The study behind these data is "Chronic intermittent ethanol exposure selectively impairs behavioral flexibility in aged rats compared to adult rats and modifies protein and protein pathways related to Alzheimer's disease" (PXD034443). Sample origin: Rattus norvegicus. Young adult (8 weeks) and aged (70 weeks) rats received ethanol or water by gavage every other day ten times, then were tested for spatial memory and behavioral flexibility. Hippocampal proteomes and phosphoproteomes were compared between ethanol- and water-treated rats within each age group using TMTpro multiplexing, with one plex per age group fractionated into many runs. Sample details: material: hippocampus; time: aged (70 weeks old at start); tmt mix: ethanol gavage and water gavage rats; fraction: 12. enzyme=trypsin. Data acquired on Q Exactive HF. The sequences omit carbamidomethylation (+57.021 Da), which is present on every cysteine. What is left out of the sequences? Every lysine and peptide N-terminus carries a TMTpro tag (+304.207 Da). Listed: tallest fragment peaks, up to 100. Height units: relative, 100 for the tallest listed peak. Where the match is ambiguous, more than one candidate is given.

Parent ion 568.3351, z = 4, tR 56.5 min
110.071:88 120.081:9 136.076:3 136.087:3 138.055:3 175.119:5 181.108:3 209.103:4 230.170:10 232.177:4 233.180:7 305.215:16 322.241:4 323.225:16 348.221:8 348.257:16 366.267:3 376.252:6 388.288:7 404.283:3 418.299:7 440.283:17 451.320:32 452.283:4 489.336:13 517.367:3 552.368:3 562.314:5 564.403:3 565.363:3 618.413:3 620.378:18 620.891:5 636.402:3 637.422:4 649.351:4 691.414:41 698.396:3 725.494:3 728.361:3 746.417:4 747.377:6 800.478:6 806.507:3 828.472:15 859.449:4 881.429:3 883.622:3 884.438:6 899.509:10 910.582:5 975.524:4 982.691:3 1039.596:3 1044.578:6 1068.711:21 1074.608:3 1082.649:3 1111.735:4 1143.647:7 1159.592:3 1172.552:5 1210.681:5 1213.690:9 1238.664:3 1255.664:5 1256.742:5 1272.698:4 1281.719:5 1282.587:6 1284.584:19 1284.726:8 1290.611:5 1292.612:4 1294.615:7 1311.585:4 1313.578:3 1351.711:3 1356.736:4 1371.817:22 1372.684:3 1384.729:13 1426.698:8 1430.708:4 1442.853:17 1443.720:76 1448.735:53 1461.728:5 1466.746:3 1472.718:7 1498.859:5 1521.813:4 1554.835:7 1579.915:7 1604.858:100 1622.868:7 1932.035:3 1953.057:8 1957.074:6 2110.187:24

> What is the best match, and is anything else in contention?
ALMAHAMEEVKK [99%]

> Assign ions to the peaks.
{"110.071": "imm H", "691.414": "b4", "451.320": "y1", "1371.817": "y6", "620.378": "b3", "1442.853": "y7", "348.257": "a1", "305.215": "intact tag", "828.472": "b5", "489.336": "b2", "899.509": "b6", "1579.915": "y8", "376.252": "b1", "800.478": "a5", "620.891": "y5++", "1111.735": "y4", "883.622": "y2", "1159.592": "b8", "982.691": "y3"}

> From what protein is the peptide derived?
KH domain-containing, RNA-binding, signal transduction-associated protein 1 (Khdrbs1, Q91V33), residues 242 to 253.

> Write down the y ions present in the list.
y1, y2, y3, y4, y5, y6, y7 and y8.

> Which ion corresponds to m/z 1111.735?
For m/z 1111.735, the assignment is y4: the last 4 residues (EVKK), charge 1+.

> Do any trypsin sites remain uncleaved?
The enzyme failed to cut after K11, giving a count of 1.